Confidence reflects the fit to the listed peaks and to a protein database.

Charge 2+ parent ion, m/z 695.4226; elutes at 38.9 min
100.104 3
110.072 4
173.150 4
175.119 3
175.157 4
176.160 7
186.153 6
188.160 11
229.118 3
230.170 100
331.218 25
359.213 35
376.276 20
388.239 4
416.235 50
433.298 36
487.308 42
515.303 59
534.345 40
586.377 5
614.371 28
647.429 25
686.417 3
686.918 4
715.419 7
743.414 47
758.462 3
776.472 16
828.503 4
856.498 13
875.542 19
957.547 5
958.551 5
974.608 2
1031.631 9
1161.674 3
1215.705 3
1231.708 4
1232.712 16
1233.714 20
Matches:
1. (+229.16)-EGVVEITGK(+229.16) - 0.99
Theoretical neutral mass: 1388.8281 Da
Bonds covered: 8 of 8
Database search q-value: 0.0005
Protein match: Heat shock protein beta-1 (Hspb1, P14602)
Location: 119-127
Annotation: y1 (376.28); y2 (433.30); y3 (534.35); y4 (647.43); y5 (776.47); y6 (875.54); y7 (974.61); y8 (1031.63); b1 (359.21); b2 (416.24); b3 (515.30); b4 (614.37); b5 (743.41); b6 (856.50); b7 (957.55); y5-H2O (758.46); a1 (331.22); a2 (388.24); a3 (487.31); a4 (586.38); a5 (715.42); a6 (828.50); precursor-H2O^2+ (686.42); internal VE (229.12); whole tag (230.17); precursor-H2O^2+ isotope (686.92); b7 isotope (958.55)

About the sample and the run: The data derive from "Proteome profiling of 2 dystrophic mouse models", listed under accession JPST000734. Organism(s): Mus musculus. Conditions of this sample: strain: C57BL/6 background; material: tibialis anterior muscle; health: mixed: healthy and Duchenne muscular dystrophy models; multiplexed genotypes: wild type, mdx, mdx52 (3 mice each); fraction: IEF fraction 47. The peptides come from proteins digested with trypsin. Which instrument and fragmentation? Q Exactive and HCD.